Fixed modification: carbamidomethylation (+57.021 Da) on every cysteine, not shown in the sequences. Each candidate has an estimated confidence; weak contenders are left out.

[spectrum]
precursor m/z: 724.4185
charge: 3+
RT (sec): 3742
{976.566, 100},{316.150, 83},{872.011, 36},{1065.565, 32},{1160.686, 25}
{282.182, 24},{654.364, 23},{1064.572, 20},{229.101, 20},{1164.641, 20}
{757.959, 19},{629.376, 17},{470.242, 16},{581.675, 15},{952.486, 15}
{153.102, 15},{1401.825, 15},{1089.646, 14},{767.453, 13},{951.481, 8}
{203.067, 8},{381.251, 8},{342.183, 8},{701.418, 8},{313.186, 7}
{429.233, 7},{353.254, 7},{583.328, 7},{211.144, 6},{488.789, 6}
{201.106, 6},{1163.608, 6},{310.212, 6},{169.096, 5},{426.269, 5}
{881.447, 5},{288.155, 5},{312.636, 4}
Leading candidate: SDLLPMIGAIALPHLGGIVGAR (strong)
Modified residues: none; Elemental formula: C98H167N27O26S; Monoisotopic mass: 2170.2296 Da; Mass error: +1.9 ppm; Share of listed intensity explained: 71%; Backbone bonds with an ion: 9 of 21; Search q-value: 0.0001; Observed mass: 2170.234 Da
Marked peaks: 201.106 [PM-CO internal]; 203.067 [b2]; 211.144 [LP internal]; 229.101 [PM internal]; 282.182 [ALP internal]; 288.155 [a3]; 313.186 [GAIA internal]; 316.150 [b3]; 342.183 [LPM internal]; 429.233 [b4]; 470.242 [PMIGA internal]; 488.789 [y10++]; 583.328 [PMIGAI internal]; 629.376 [y7]; 701.418 [y15++]; 757.959 [y16++]; 872.011 [y18++]; 976.566 [y10]; 1064.572 [b11-H2O]; 1089.646 [y11]; 1160.686 [y12]; 1401.825 [y15]

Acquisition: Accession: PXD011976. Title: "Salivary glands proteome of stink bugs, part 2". Taxonomy: Nezara viridula. The sample: material: salivary glands; sex and stage: mature female; extract: soluble protein extract, trypsin digest. Enzyme: trypsin. Spectrometer: Q Exactive Plus.